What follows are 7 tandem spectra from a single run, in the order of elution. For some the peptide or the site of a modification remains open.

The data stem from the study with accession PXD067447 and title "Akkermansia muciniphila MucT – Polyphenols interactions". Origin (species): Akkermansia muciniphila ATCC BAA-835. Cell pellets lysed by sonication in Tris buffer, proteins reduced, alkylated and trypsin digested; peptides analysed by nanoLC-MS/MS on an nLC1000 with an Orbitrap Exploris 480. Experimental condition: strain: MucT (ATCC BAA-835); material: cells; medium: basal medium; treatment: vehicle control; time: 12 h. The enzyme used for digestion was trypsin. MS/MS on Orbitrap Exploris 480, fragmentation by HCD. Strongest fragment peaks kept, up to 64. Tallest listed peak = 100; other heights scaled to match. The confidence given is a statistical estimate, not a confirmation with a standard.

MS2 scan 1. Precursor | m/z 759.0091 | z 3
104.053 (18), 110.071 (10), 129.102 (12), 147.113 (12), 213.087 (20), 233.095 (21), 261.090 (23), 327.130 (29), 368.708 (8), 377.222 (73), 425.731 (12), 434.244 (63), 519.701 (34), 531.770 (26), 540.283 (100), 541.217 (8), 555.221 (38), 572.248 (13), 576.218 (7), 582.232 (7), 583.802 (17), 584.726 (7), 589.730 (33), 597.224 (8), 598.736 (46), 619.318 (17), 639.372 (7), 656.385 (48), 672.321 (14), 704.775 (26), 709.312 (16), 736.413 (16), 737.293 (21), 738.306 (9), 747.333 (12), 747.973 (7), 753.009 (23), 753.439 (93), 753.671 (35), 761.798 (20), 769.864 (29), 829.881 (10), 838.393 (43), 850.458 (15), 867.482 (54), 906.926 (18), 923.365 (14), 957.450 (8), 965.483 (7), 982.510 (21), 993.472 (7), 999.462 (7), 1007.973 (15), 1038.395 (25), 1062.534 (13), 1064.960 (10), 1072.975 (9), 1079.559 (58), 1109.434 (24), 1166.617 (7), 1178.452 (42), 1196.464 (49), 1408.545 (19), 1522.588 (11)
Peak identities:
m/z 147.113: y1+ +K
m/z 656.385: y5+
m/z 753.439: y6+ +P
m/z 377.222: y6++
m/z 867.482: y7+ +N
m/z 434.244: y7++
m/z 982.510: y8+ +D
m/z 1079.559: y9+ +P
m/z 540.283: y9++
m/z 583.802: y10++ +S
m/z 619.318: y11++ +A
m/z 769.864: y14++ +GED
m/z 838.393: y15++ +H
m/z 906.926: y16++ +H
m/z 957.450: y17++ +T
m/z 1007.973: y18++ +T
m/z 261.090: b2+ +ME
m/z 923.365: b8+
m/z 1038.395: b9+ +D
m/z 519.701: b9++
m/z 1109.434: b10+ +A
m/z 555.221: b10++
m/z 1196.464: b11+ +S
m/z 598.736: b11++
m/z 1408.545: b13+ +PD
m/z 704.775: b13++
m/z 1522.588: b14+ +N
m/z 761.798: b14++
m/z 1064.960: b19++
m/z 129.102: y1-H2O+
m/z 736.413: y6-NH3+
m/z 368.708: y6-NH3++
m/z 850.458: y7-NH3+
m/z 425.731: y7-NH3++
m/z 965.483: y8-NH3+
m/z 1062.534: y9-NH3+
m/z 531.770: y9-NH3++
m/z 829.881: y15-NH3++
m/z 999.462: y18-NH3++
m/z 582.232: b5-H2O+
m/z 1178.452: b11-H2O+
m/z 589.730: b11-H2O++
m/z 233.095: a2+
m/z 753.009: precursor-H2O+++
m/z 213.087: int PD
m/z 327.130: int PDN
m/z 104.053: immonium M
m/z 110.071: immonium H
Interpretation: METTHHGEDASPDNPPRQQK
Confidence: confident, 99%
Alternative assignments: n/a

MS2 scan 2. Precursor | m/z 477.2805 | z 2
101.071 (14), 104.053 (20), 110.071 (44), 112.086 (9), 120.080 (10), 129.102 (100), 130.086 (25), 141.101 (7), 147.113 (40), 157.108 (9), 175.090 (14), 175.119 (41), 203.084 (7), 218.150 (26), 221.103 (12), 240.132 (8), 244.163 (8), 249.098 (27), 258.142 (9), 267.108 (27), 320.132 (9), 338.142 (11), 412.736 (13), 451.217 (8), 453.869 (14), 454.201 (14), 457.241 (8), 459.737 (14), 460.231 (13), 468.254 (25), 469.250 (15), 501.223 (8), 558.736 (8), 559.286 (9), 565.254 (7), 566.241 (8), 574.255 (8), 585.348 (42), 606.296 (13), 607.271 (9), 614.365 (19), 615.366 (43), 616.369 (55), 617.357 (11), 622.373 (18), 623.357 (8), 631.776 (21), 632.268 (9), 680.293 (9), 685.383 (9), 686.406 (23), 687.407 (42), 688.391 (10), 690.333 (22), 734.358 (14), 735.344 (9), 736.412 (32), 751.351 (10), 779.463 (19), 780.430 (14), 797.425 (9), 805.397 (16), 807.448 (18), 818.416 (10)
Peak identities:
m/z 147.113: y1+ +K
m/z 218.150: y2+ +A
m/z 622.373: b6+
m/z 736.412: b7+ +N
m/z 807.448: b8+ +A
m/z 129.102: y1-H2O+
m/z 130.086: y1-NH3+
m/z 780.430: y8-NH3+
m/z 112.086: immonium R-NH3
Interpretation: RPPLSANAK
Confidence: fairly confident, 90%
Alternative assignments: n/a

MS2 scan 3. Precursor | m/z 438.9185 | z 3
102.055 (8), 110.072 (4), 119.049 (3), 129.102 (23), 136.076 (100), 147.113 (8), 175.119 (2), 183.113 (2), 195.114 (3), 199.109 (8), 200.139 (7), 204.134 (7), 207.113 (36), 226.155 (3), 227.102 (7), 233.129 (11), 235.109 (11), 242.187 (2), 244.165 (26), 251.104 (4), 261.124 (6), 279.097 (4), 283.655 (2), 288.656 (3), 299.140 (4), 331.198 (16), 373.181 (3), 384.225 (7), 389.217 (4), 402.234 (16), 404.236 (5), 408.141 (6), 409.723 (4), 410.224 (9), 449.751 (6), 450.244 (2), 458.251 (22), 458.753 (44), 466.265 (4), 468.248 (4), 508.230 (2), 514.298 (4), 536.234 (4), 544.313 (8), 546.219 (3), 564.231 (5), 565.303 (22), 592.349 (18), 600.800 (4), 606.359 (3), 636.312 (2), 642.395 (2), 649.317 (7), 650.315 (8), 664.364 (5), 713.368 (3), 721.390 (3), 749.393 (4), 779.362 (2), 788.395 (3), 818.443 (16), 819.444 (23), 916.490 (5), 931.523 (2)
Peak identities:
m/z 175.119: y1+ +R
m/z 514.298: y4+ +ELP
m/z 642.395: y5+ +K
m/z 931.523: y8+ +TST
m/z 466.265: y8++
m/z 544.313: y10++ +GV
m/z 384.225: b4+
m/z 468.248: b5-NH3+
m/z 200.139: a2+
m/z 102.055: immonium E
Interpretation: NLGVTSTKELPR
Confidence: fairly confident, 90%
Alternative assignments: n/a

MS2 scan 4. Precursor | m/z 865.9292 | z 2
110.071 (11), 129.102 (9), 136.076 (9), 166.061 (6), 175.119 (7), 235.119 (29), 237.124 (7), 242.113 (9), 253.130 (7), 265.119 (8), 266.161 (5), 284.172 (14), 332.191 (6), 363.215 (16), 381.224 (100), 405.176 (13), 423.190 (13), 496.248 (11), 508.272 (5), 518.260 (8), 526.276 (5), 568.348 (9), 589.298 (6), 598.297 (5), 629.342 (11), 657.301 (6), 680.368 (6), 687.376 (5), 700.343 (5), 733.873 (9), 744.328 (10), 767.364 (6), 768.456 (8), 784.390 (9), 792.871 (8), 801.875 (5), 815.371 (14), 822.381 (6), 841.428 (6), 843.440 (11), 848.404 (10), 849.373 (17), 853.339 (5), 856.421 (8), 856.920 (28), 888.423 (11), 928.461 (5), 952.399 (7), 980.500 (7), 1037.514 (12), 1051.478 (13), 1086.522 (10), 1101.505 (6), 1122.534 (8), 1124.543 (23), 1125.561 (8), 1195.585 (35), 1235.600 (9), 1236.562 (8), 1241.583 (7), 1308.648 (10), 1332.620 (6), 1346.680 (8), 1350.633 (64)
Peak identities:
m/z 284.172: y2+ +HK
m/z 381.224: y3+ +P
m/z 496.248: y4+ +D
m/z 680.368: y6+ +AI
m/z 843.440: y7+ +Y
m/z 980.500: y8+ +H
m/z 1037.514: y9+ +G
m/z 1124.543: y10+ +S
m/z 1195.585: y11+ +A
m/z 598.297: y11++
m/z 1308.648: y12+ +I
m/z 733.873: y14++ +GT
m/z 784.390: y15++ +T
m/z 265.119: b2+ +YT
m/z 423.190: b4+ +GT
m/z 888.423: b9+
m/z 1051.478: b10+ +Y
m/z 1122.534: b11+ +A
m/z 1235.600: b12+ +I
m/z 1350.633: b13+ +D
m/z 792.871: b15++ +PH
m/z 129.102: y1-H2O+
m/z 266.161: y2-H2O+
m/z 363.215: y3-H2O+
m/z 405.176: b4-H2O+
m/z 518.260: b5-H2O+
m/z 589.298: b6-H2O+
m/z 1332.620: b13-H2O+
m/z 237.124: a2+
m/z 856.920: precursor-H2O++
m/z 235.119: int PH
m/z 110.071: immonium H
m/z 136.076: immonium Y
Interpretation: YTGTIASGHYAIDPHK
Confidence: confident, 99%
Alternative assignments: n/a

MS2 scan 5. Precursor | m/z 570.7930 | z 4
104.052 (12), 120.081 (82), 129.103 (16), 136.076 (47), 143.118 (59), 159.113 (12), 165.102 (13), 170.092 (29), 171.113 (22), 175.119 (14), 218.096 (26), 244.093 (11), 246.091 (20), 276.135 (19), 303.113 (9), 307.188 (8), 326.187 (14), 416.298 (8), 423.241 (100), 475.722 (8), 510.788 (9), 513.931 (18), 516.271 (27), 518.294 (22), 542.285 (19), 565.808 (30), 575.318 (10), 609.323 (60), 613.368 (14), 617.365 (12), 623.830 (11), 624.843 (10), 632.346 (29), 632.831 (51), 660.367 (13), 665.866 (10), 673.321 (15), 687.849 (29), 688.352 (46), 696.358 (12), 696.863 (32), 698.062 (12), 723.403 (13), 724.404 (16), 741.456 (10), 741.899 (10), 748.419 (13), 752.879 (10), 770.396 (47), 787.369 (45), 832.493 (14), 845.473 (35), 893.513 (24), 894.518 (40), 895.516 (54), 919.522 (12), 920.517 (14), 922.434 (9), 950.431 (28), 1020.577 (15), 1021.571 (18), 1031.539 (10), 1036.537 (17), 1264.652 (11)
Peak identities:
m/z 175.119: y1+ +R
m/z 326.187: y6++
m/z 748.419: y7+ +P
m/z 845.473: y8+ +P
m/z 423.241: y8++
m/z 1031.539: y10+ +GE
m/z 516.271: y10++
m/z 565.808: y11++ +V
m/z 609.323: y12++ +S
m/z 665.866: y13++ +L
m/z 542.285: b5+
m/z 673.321: b6+ +M
m/z 787.369: b7+ +N
m/z 950.431: b8+ +Y
m/z 475.722: b8++
m/z 170.092: b4-NH3++
m/z 922.434: a8+
m/z 104.052: immonium M
m/z 136.076: immonium Y
Interpretation: RAGAWMNYLSVGEPPHGGKPR
Confidence: confident, 99%
Alternative assignments: n/a

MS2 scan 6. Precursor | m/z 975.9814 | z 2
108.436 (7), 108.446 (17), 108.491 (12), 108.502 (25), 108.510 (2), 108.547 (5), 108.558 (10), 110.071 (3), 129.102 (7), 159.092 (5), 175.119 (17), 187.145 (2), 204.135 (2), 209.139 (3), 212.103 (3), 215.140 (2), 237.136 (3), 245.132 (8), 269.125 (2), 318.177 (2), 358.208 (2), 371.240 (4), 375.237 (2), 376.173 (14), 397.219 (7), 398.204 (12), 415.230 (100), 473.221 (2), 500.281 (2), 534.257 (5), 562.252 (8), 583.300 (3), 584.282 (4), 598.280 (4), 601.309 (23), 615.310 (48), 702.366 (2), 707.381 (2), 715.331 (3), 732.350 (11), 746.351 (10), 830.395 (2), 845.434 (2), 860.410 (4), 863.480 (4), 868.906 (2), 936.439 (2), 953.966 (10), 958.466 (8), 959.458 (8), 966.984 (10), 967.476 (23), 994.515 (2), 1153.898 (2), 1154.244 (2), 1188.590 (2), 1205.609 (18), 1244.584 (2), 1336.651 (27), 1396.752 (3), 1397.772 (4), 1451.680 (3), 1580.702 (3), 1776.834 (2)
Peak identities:
m/z 175.119: y1+ +R
m/z 375.237: y3+ +TV
m/z 707.381: y6+ +NAF
m/z 863.480: y8+ +GV
m/z 994.515: y9+ +M
m/z 1205.609: y11+ +PN
m/z 1336.651: y12+ +M
m/z 1451.680: y13+ +D
m/z 1580.702: y14+ +E
m/z 868.906: y15++ +R
m/z 215.140: b2+ +LT
m/z 371.240: b3+ +R
m/z 500.281: b4+ +E
m/z 615.310: b5+ +D
m/z 746.351: b6+ +M
m/z 1244.584: b11+
m/z 715.331: b13++ +NA
m/z 1776.834: b16+ +FTV
m/z 358.208: y3-NH3+
m/z 1188.590: y11-NH3+
m/z 860.410: y15-NH3++
m/z 598.280: b5-NH3+
m/z 830.395: b15-H2O++
m/z 187.145: a2+
m/z 966.984: precursor-H2O++
m/z 967.476: precursor-NH3++
Interpretation: LTREDMPNMGVNAFTVR
Confidence: confident, 99%
Alternative assignments: n/a

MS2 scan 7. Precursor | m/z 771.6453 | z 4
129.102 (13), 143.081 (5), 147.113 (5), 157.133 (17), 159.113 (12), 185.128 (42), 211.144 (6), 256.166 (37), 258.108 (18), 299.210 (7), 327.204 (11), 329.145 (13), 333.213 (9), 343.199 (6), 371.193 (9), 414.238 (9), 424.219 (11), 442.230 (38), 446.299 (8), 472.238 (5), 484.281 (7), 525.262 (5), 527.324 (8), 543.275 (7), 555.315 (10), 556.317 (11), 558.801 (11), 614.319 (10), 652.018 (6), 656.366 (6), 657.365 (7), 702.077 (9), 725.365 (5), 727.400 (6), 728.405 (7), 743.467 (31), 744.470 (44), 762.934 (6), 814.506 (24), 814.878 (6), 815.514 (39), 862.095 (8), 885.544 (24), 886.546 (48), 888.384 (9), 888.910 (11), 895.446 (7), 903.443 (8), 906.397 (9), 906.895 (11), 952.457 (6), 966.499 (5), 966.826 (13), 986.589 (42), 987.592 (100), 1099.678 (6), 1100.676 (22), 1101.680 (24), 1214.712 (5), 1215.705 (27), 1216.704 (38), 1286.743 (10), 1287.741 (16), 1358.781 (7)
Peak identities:
m/z 814.878: y14++
m/z 952.457: y16++ +KF
m/z 862.095: y22+++
m/z 966.499: y25+++ +TLV
m/z 728.405: b13++
m/z 159.113: a2+
m/z 966.826: y25+++ M+1
Interpretation: SVTLVHKGNIMKFTEGGFRDWGYDVAR
Confidence: tentative, 60%
Alternative assignments: n/a
Probable co-eluting peptide: LAAADITAAPTVLSVK [z=2] - y1+ 147.113, b2+ 185.128, b3+ 256.166, b4+ 327.204, y3+ 333.213, b5+ 442.230, y4+ 446.299, b6+ 555.315, b7+ 656.366, b8+ 727.400, y7+ 743.467, y8+ 814.506, y9+ 885.544, y10+ 986.589, y11+ 1099.678